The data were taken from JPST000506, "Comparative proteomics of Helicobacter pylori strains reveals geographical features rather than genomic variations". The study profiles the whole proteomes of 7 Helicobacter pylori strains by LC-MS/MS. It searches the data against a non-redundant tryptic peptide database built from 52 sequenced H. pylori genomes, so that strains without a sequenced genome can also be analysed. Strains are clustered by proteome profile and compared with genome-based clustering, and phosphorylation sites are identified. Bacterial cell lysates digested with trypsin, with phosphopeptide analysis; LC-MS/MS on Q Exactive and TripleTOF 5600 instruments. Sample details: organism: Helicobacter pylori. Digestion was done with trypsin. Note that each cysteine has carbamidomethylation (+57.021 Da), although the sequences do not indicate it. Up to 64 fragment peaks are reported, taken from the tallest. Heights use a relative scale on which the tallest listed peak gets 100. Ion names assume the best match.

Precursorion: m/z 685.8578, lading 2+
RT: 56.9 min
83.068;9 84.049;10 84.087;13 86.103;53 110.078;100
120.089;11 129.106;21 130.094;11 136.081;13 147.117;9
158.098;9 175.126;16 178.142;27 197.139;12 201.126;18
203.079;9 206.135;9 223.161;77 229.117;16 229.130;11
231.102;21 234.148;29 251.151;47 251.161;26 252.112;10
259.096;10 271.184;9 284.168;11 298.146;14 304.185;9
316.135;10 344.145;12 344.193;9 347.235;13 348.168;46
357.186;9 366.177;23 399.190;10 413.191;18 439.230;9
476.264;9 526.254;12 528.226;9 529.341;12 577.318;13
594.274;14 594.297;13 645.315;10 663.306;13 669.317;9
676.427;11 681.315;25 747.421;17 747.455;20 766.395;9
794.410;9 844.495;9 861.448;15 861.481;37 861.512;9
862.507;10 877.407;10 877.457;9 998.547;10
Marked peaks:
129.106 y1-H2O
147.117 y1
223.161 a2
234.148 y2
251.151 b2
344.145 internal-DID
347.235 y3
348.168 b3-H2O
366.177 b3
439.230 b8-H2O 2+
476.264 y4
577.318 y5
594.297 b5
663.306 b6-H2O
681.315 b6
794.410 b7
877.457 b8-H2O
Sequence: HLDIDSITEISK
Certainty: 99%
Other candidates: none found
Formula: C59H99N15O22; Monoisotopic mass: 1369.7089 Da; Error: -5.7 ppm; Explained intensity: 34%; From protein: Flagellar motor switch protein FliG (fliG, O25119); Location: 40-51; Observed mass: 1369.701 Da